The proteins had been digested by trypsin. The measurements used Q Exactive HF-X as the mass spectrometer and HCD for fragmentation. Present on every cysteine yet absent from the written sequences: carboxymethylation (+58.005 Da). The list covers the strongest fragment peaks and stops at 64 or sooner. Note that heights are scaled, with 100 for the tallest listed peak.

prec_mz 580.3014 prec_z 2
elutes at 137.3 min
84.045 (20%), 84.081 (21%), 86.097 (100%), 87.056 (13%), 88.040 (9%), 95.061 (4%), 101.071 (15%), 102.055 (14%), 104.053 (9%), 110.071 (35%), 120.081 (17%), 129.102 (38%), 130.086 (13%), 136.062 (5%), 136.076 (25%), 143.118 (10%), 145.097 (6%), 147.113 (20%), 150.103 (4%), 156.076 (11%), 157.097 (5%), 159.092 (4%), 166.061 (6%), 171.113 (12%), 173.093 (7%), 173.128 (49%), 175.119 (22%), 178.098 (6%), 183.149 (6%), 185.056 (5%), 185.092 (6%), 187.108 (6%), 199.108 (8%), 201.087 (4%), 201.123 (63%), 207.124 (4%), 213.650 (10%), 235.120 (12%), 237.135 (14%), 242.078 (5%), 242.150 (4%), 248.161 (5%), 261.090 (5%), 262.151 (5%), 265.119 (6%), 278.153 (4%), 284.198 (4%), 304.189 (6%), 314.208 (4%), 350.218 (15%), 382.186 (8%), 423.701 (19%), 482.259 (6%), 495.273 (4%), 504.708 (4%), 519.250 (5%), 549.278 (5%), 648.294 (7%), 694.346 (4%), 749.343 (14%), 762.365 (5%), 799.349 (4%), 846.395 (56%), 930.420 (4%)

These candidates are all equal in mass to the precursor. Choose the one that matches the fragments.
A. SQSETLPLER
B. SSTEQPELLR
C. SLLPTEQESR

The peptide is SLLPTEQESR (C). Matched b and y fragment ions: 1 for A, 1 for B and 9 for C.

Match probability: 0.99
Peak identities: y1+ (175.119); y2+ (262.151); y4+ (519.250); y5+ (648.294); y6+ (749.343); y7+ (846.395); y7++ (423.701); b2+ (201.123); b3+ (314.208); a2+ (173.128); PT-CO internal (171.113); PT internal (199.108); E-H2O immonium (84.045); L/I immonium (86.097); Q immonium (101.071); E immonium (102.055)